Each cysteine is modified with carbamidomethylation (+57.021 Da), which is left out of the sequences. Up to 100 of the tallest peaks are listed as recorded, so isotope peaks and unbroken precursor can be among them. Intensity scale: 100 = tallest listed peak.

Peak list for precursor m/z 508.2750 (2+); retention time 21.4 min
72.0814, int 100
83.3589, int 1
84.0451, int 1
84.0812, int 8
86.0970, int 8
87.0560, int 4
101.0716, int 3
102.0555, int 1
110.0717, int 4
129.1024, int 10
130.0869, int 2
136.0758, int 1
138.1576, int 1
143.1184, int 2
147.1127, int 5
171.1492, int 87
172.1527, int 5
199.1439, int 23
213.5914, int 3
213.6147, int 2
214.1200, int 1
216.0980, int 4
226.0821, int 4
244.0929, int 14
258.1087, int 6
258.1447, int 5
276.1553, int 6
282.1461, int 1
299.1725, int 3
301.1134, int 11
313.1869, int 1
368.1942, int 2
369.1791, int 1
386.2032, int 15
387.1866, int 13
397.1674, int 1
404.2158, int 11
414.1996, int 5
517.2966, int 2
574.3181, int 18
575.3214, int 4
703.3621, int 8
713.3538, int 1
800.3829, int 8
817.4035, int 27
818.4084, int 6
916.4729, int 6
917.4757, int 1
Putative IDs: {"VVNEGIQEK": 0.99}
Calculated mass: 1014.5346 Da
Explained intensity: 95%
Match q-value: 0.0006
What each peak is:
72.0814	Imm-V
84.0451	Imm-E-H2O
84.0812	Imm-K-NH3
86.0970	Imm-L/I
87.0560	Imm-N
101.0716	Imm-Q
102.0555	Imm-E
129.1024	y1-H2O
130.0869	y1-NH3
147.1127	y1
171.1492	a2
172.1527	a2 iso1
199.1439	b2
214.1200	internal-VN
216.0980	internal-NE-CO
226.0821	internal-NE-H2O
244.0929	internal-NE
258.1087	internal-QE
258.1447	y2-H2O
276.1553	y2
299.1725	internal-GIQ
301.1134	internal-NEG
313.1869	b3
386.2032	y3-H2O
387.1866	y3-NH3
404.2158	y3
414.1996	internal-NEGI
517.2966	y4
574.3181	y5
575.3214	y5 iso1
703.3621	y6
800.3829	y7-NH3
817.4035	y7
818.4084	y7 iso1
916.4729	y8
917.4757	y8 iso1

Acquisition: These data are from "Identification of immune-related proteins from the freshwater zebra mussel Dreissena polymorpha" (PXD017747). Organism: Dreissena polymorpha. The sample was digested using trypsin. Spectra from Q Exactive HF.